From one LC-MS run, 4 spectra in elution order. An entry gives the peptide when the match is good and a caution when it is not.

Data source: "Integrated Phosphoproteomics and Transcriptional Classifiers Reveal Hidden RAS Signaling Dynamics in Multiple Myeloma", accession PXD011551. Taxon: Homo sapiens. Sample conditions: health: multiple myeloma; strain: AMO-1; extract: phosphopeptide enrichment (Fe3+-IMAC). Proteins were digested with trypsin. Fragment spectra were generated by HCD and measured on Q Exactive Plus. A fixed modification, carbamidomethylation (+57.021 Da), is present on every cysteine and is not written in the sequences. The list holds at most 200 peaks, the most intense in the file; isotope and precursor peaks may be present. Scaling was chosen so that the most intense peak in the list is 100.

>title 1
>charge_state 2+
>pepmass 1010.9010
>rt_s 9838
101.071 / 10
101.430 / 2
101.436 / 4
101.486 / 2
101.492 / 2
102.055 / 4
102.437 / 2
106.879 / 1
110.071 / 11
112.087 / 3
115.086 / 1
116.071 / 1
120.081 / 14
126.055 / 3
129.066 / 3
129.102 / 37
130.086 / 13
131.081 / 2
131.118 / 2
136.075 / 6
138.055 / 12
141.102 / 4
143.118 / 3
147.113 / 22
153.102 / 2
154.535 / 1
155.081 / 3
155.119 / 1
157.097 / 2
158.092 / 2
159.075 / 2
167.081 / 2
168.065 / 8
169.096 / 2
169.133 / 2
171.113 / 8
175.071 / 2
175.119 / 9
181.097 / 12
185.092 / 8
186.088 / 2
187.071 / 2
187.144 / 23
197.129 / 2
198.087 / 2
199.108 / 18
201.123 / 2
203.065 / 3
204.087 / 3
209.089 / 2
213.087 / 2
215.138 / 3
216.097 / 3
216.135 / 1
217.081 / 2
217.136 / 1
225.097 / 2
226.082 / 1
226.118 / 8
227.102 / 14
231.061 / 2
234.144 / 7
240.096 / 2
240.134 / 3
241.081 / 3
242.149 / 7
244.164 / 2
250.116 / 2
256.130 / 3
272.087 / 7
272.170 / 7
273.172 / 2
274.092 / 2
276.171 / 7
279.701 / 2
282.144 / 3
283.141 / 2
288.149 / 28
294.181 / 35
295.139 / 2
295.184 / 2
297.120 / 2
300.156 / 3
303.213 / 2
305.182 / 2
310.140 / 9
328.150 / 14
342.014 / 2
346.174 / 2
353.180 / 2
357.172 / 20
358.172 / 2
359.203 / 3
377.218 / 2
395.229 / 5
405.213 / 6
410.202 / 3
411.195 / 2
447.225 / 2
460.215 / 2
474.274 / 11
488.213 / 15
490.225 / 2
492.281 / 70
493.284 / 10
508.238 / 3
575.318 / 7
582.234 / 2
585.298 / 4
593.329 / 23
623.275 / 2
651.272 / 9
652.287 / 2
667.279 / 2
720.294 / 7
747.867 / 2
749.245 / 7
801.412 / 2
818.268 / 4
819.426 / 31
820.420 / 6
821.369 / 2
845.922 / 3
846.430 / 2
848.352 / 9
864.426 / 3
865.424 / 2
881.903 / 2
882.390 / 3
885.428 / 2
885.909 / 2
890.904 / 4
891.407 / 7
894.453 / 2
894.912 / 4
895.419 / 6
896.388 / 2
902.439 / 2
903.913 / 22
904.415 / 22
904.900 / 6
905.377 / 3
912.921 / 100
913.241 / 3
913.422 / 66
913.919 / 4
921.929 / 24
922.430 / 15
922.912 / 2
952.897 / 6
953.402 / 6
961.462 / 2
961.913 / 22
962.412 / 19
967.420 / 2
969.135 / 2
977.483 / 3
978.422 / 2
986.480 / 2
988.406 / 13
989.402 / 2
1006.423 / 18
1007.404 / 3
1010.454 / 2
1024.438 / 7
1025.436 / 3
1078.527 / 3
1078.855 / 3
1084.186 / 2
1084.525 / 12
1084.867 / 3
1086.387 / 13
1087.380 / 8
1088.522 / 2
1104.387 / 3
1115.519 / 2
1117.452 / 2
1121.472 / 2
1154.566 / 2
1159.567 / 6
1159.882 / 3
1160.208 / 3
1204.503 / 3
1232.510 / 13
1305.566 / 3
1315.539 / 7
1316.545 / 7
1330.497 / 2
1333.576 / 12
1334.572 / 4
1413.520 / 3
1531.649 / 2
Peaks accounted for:
101.071 → immonium Q
102.055 → immonium E
112.087 → immonium R-NH3
120.081 → immonium F
129.102 → y1-H2O
130.086 → y1-NH3
136.075 → immonium Y
147.113 → y1
256.130 → int(GTP)
276.171 → y2-H2O
282.144 → int(TPT-H2O)
288.149 → b2
294.181 → y2
295.184 → y2 M+1
300.156 → int(TPT)
310.140 → int(TPE-H2O)
328.150 → int(TPE)
346.174 → int(PTF)
357.172 → b3-H3PO4
358.172 → b3-H3PO4 M+1
377.218 → y3-H2O
395.229 → y3
447.225 → int(TPTF)
474.274 → y4-H2O
488.213 → b4-H3PO4
492.281 → y4
493.284 → y4 M+1
575.318 → y5-H2O
593.329 → y5
651.272 → b5-H3PO4
749.245 → b5
801.412 → y7-H2O
818.268 → b6-H3PO4
819.426 → y7
961.913 → precursor-H3PO4++
962.412 → precursor-H3PO4++ M+1
1088.522 → y10-NH3
1330.497 → b11-H3PO4
Call: RMS[+79.9663]MYS[+79.9663]QGTPETPTFK
Confidence: leaning
Close rivals: RMS[+79.9663]MYSQGT[+79.9663]PETPTFK (doubtful)
Same sequence; the site is what is uncertain.

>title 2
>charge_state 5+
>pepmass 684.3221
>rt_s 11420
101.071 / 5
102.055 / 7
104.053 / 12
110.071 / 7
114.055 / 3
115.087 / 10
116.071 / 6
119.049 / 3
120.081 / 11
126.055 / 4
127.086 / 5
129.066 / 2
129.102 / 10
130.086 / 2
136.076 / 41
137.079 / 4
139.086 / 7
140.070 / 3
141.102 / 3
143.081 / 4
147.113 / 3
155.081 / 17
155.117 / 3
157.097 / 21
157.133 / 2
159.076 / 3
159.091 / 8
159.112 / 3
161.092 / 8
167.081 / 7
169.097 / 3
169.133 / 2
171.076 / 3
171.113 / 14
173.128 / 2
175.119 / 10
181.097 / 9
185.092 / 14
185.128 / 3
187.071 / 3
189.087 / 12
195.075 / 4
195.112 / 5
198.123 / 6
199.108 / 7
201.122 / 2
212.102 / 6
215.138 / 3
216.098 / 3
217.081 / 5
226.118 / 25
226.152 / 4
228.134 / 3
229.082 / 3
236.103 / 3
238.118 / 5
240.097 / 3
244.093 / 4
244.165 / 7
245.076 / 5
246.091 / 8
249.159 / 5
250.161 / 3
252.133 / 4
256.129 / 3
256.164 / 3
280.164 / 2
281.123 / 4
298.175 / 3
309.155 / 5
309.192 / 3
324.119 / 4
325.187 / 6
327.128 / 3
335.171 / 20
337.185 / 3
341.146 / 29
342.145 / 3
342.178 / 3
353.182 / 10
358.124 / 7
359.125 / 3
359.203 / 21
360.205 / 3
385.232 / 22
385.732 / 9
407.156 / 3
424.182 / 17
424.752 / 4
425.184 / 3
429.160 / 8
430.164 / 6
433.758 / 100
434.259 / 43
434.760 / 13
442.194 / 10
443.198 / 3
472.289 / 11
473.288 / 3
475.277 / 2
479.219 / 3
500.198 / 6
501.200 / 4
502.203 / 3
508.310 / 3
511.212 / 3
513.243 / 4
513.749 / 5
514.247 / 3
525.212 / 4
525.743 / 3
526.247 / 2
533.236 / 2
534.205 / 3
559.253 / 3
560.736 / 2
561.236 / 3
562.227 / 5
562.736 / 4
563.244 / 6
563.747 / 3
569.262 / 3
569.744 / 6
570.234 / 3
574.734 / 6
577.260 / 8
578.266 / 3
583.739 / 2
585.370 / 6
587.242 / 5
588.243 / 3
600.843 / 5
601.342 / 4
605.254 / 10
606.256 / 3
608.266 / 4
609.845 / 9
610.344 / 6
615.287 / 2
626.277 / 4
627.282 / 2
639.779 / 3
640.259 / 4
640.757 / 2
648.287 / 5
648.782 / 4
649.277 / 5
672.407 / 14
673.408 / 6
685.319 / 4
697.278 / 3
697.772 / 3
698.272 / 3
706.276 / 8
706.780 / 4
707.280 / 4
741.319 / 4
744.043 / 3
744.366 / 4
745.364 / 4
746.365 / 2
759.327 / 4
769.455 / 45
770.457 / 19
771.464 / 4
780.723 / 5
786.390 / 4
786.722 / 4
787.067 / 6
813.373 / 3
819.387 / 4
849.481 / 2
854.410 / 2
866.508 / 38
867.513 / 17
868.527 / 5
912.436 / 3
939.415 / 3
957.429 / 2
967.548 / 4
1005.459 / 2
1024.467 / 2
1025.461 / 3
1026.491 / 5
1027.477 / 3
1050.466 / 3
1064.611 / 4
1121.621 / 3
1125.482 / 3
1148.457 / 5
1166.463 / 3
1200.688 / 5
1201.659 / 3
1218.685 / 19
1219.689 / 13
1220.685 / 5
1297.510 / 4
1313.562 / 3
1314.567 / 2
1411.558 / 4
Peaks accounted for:
101.071 → immonium Q
104.053 → immonium M
110.071 → immonium H
127.086 → int(PG-CO)
136.076 → immonium Y
137.079 → immonium Y M+1
155.081 → int(PG)
157.097 → int(PS-CO)
157.133 → int(AL-CO)
161.092 → a2
167.081 → int(PS-H2O)
171.076 → b2-H2O
171.113 → int(PT-CO)
173.128 → int(SI-CO)
175.119 → y1
181.097 → int(PT-H2O)
185.092 → int(PS)
185.128 → int(AL)
189.087 → b2
195.112 → int(PP)
198.123 → int(PQ-CO)
199.108 → int(PT)
201.122 → int(SI)
212.102 → int(NP)
216.098 → int(QD-CO)
217.081 → int(DT)
226.118 → int(PQ)
228.134 → y4-NH3++
238.118 → int(GPT-H2O)
244.093 → int(QD)
246.091 → int(MN)
252.133 → int(PGP)
256.129 → int(GPT)
280.164 → int(PSI-H2O)
298.175 → int(PSI)
341.146 → int(PQD)
342.145 → int(PQD) M+1
342.178 → y3-NH3
353.182 → int(PGPT)
359.203 → y3
360.205 → y3 M+1
385.232 → y7++
385.732 → y7++ M+1
424.752 → y8-H2O++
433.758 → y8++
434.259 → y8++ M+1
434.760 → y8++ M+2
442.194 → int(PQDT)
443.198 → int(PQDT) M+1
472.289 → y4
473.288 → y4 M+1
475.277 → y9-H2O++
508.310 → int(PPSIL)
534.205 → b10++
574.734 → b11-H2O++
583.739 → b11++
585.370 → y5
600.843 → y12-H2O++
601.342 → y12-H2O++ M+1
605.254 → int(PQDTY)
606.256 → int(PQDTY) M+1
609.845 → y12++
610.344 → y12++ M+1
626.277 → int(PSPQDT)
627.282 → int(PSPQDT) M+1
640.259 → b12-H2O++
640.757 → b12-H2O++ M+1
672.407 → y6
673.408 → y6 M+1
697.278 → b13-H2O++
697.772 → b13-NH3++
698.272 → b13-NH3++ M+1
706.276 → b13++
706.780 → b13++ M+1
707.280 → b13++ M+2
769.455 → y7
770.457 → y7 M+1
771.464 → y7 M+2
849.481 → y8-NH3
866.508 → y8
867.513 → y8 M+1
967.548 → y9
1064.611 → y10
1121.621 → y11
1148.457 → b11-H2O
1166.463 → b11
1201.659 → y12-NH3
1218.685 → y12
1219.689 → y12 M+1
1220.685 → y12 M+2
1297.510 → b12
1411.558 → b13
Call: TSSDS[+79.9663]ALHTSVMNPSPQDTYPGPTPPSILPSR
Confidence: doubtful
Close rivals: TSS[+79.9663]DSALHTSVMNPSPQDTYPGPTPPSILPSR (doubtful); TSSDSALHT[+79.9663]SVMNPSPQDTYPGPTPPSILPSR (doubtful); TSSDSALHTS[+79.9663]VMNPSPQDTYPGPTPPSILPSR (doubtful)
Same sequence; the site is what is uncertain.

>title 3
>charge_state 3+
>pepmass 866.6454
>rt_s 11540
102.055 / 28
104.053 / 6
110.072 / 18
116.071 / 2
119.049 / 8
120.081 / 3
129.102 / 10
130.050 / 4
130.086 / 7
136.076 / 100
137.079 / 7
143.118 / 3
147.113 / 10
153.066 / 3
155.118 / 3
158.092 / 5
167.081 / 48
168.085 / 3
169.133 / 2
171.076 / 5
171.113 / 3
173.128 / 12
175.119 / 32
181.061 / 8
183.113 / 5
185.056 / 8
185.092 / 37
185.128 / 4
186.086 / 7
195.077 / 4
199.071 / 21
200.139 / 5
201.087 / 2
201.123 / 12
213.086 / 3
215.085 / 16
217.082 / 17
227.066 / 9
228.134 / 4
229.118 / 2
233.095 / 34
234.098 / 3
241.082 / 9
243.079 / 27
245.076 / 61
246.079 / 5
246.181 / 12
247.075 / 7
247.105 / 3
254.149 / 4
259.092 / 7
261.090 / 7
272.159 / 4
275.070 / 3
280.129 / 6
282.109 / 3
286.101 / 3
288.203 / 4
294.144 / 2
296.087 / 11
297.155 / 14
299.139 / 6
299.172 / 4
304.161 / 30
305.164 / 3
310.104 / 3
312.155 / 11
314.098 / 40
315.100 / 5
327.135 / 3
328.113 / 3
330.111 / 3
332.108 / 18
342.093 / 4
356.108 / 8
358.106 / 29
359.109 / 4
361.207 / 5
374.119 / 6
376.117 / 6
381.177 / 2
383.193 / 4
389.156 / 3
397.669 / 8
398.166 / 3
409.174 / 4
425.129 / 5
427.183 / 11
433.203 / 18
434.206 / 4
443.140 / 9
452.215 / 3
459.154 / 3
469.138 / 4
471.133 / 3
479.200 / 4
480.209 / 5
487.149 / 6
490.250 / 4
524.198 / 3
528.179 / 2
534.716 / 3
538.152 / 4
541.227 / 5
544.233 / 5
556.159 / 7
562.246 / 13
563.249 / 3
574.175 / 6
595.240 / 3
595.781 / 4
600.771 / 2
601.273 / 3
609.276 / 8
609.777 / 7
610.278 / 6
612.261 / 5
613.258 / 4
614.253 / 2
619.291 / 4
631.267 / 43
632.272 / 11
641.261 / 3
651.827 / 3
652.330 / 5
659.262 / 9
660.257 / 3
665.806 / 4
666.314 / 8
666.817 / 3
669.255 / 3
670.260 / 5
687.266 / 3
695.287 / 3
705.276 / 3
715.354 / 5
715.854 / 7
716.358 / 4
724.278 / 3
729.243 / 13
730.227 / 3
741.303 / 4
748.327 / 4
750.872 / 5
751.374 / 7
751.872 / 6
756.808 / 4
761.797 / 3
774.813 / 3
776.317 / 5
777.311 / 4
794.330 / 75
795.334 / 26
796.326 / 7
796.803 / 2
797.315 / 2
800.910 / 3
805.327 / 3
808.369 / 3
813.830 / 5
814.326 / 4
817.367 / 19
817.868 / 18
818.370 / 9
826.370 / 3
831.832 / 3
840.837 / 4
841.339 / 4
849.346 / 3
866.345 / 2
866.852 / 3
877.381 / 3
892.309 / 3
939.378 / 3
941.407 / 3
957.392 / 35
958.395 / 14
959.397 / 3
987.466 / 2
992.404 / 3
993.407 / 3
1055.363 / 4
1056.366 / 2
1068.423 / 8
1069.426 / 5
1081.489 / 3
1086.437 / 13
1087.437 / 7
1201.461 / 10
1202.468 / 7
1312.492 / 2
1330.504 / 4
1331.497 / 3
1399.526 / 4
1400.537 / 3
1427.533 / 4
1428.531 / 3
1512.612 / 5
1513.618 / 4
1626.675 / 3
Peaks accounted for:
102.055 → a1
104.053 → immonium M
136.076 → immonium Y
137.079 → immonium Y M+1
158.092 → y1-NH3
173.128 → int(SL-CO)
175.119 → y1
183.113 → int(SL-H2O)
185.128 → int(LA)
186.086 → int(AN)
199.071 → int(ES-H2O)
200.139 → int(NL-CO)
201.123 → int(SL)
217.082 → int(ES)
227.066 → int(DE-H2O)
228.134 → int(NL)
233.095 → a2
234.098 → a2 M+1
241.082 → int(EE-H2O)
243.079 → b2-H2O
245.076 → int(DE)
246.079 → int(DE) M+1
247.075 → int(MD)
254.149 → int(SLA-H2O)
259.092 → int(EE)
261.090 → b2
272.159 → int(SLA)
299.139 → int(YY-CO)
299.172 → int(LAN)
304.161 → y2
305.164 → y2 M+1
314.098 → int(DES-H2O)
315.100 → int(DES-H2O) M+1
327.135 → int(YY)
332.108 → int(DES)
356.108 → int(EDE-H2O)
358.106 → b3-H2O
359.109 → b3-H2O M+1
374.119 → int(EDE)
376.117 → b3
397.669 → y6-H3PO4++
398.166 → y6-H3PO4++ M+1
433.203 → y3
434.206 → y3 M+1
479.200 → y7-H3PO4++
487.149 → b4-H2O
544.233 → y4-H2O
562.246 → y4
563.249 → y4 M+1
574.175 → b5-H2O
631.267 → y5-H3PO4
632.272 → y5-H3PO4 M+1
687.266 → b6-H2O
705.276 → b6
729.243 → y5
776.317 → b7
794.330 → y6-H3PO4
795.334 → y6-H3PO4 M+1
892.309 → y6
957.392 → y7-H3PO4
958.395 → y7-H3PO4 M+1
959.397 → y7-H3PO4 M+2
1055.363 → y7
1056.366 → y7 M+1
1086.437 → y8-H3PO4
1087.437 → y8-H3PO4 M+1
1201.461 → y9-H3PO4
1202.468 → y9-H3PO4 M+1
1330.504 → y10-H3PO4
1331.497 → y10-H3PO4 M+1
Call: EMDESLANLS[+79.9663]EDEYYS[+79.9663]EEER
Confidence: fairly confident
Close rivals: none close

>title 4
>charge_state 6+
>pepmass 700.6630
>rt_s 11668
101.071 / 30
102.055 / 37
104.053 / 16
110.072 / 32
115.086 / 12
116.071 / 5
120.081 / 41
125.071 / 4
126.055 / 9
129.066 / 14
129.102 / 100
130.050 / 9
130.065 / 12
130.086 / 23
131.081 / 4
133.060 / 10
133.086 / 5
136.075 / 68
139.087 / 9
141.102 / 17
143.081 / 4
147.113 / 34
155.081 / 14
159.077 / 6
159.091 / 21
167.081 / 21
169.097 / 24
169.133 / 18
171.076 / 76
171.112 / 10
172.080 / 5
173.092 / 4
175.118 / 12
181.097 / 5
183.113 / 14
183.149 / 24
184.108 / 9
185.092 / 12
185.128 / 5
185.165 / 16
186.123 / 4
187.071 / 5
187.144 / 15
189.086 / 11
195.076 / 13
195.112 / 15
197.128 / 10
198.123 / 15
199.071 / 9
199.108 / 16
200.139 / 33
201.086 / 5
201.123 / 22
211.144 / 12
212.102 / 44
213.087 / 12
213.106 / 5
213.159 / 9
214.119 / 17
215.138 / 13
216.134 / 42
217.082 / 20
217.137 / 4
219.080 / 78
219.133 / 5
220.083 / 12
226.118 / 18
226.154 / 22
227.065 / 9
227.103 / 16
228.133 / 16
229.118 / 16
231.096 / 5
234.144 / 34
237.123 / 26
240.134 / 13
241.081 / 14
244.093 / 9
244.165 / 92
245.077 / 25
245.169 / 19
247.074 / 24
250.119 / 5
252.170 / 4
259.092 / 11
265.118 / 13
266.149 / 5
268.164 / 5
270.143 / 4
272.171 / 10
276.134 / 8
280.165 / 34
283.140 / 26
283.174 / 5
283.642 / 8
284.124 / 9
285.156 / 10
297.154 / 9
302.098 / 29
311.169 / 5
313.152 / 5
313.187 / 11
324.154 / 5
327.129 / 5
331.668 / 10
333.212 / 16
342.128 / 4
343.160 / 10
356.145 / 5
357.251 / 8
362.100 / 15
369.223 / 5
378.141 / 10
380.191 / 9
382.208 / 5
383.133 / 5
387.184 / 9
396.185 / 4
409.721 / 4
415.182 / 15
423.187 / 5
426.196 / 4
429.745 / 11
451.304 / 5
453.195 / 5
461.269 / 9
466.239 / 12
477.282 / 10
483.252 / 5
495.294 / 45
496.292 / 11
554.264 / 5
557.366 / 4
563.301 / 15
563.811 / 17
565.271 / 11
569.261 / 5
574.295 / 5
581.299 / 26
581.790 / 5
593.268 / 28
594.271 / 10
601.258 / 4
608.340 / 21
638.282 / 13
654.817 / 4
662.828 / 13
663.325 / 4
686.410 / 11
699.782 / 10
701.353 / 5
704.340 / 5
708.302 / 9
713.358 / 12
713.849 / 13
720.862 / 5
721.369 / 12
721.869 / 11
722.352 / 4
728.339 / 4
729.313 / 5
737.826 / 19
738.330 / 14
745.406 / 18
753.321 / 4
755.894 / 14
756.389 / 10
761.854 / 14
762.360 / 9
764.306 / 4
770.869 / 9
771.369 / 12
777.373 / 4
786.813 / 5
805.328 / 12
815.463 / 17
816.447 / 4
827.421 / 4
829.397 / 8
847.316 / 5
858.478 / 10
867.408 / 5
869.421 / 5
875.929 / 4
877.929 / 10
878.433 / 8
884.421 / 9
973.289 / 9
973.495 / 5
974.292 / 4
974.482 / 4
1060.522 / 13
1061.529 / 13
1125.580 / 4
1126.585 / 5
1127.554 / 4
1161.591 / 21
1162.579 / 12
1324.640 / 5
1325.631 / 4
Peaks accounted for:
101.071 → immonium Q
102.055 → immonium E
110.072 → immonium H
120.081 → immonium F
129.102 → y1-H2O
130.086 → y1-NH3
136.075 → immonium Y
143.081 → b3-H3PO4++
147.113 → y1
198.123 → b2-H3PO4
216.134 → y2-H2O
217.137 → y2-H2O M+1
234.144 → y2
285.156 → b3-H3PO4
313.187 → int(KSP)
324.154 → int(PPE)
333.212 → y3
343.160 → int(NLD)
356.145 → int(PEE)
382.208 → b4-H3PO4
383.133 → b3
409.721 → b8-H3PO4++
429.745 → y7++
453.195 → int(PPEE)
461.269 → y4
495.294 → b5-H3PO4
565.271 → a5
581.299 → y10++
593.268 → b5
594.271 → b5 M+1
608.340 → y5
662.828 → y11++
663.325 → y11++ M+1
704.340 → y12-H2O++
713.358 → y12++
745.406 → y6
761.854 → y13-H2O++
762.360 → y13-H2O++ M+1
770.869 → y13++
771.369 → y13++ M+1
858.478 → y7
884.421 → y15++
1161.591 → y10
1162.579 → y20++
1324.640 → y11
Call: S[+79.9663]KSPLPPEEEAKDEEEDQTLVNLDTYTSDLHFQVSK
Confidence: tentative
Close rivals: SKS[+79.9663]PLPPEEEAKDEEEDQTLVNLDTYTSDLHFQVSK (doubtful)
Same sequence; the site is what is uncertain.